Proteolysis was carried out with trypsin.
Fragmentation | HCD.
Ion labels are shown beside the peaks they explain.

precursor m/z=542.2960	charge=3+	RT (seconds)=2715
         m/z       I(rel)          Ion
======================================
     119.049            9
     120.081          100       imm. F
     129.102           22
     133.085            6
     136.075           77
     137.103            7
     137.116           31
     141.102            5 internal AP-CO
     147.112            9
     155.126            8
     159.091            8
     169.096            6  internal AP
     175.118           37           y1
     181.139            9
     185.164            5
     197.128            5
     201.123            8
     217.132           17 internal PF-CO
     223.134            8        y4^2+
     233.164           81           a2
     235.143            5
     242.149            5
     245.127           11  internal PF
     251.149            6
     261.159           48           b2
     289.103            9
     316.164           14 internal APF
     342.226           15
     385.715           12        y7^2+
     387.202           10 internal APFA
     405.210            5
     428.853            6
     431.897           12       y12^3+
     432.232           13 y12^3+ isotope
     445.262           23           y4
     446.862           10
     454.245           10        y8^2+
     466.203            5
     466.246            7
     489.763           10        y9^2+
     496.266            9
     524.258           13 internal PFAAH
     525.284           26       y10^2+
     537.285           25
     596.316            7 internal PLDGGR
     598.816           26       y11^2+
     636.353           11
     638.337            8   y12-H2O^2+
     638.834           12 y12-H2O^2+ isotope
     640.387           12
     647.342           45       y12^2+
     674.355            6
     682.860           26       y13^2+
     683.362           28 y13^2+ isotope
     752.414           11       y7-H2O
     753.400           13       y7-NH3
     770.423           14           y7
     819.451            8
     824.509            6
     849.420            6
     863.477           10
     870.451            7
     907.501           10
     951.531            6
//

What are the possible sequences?
FLAPFAAHPLDGGRR - 99%